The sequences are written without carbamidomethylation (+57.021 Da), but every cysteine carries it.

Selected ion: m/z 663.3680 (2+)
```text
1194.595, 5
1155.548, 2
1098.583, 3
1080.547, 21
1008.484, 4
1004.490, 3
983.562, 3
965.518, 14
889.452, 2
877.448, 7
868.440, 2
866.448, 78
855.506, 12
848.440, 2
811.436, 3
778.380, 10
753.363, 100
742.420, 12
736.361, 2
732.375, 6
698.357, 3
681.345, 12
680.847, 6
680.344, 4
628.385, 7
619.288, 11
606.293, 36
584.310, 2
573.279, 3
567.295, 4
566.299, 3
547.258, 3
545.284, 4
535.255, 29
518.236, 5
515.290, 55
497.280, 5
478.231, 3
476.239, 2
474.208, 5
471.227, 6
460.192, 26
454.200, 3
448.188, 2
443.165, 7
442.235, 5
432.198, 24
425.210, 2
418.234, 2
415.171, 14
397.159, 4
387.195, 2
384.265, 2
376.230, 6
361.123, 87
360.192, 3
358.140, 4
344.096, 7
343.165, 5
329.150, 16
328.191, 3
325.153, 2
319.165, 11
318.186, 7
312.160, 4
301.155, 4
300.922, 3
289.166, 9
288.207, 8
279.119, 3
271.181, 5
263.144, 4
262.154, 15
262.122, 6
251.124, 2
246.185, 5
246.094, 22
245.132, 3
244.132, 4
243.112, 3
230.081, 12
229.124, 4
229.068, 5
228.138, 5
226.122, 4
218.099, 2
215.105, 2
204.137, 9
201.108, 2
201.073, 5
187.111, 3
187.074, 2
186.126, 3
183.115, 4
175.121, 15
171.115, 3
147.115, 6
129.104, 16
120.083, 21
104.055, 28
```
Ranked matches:
1. LNN(deam)QLNIPVDGK - 65%
2. LN(deam)NQLNIPVDGK - 30%
The fragments leave the site open.
Precursor neutral mass: 1324.721 Da
Explained peaks, taking the likeliest candidate: 129.104 [y1-H2O+] | 147.115 [y1+] | 186.126 [y2-H2O+] | 187.111 [y2-NH3+] | 204.137 [y2+] | 228.138 [b2+] | 301.155 [y3-H2O+] | 319.165 [y3+] | 325.153 [b3-H2O+] | 343.165 [b3+] | 418.234 [y4+] | 454.200 [b4-NH3+] | 471.227 [b4+] | 497.280 [y5-H2O+] | 515.290 [y5+] | 566.299 [b5-H2O+] | 584.310 [b5+] | 680.344 [b6-H2O+] | 698.357 [b6+] | 742.420 [y7+] | 811.436 [b7+] | 855.506 [y8+] | 983.562 [y9+] | 1098.583 [y10+]

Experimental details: The peptides result from digestion with trypsin. Note that the data were acquired on Q Exactive HF-X with HCD fragmentation.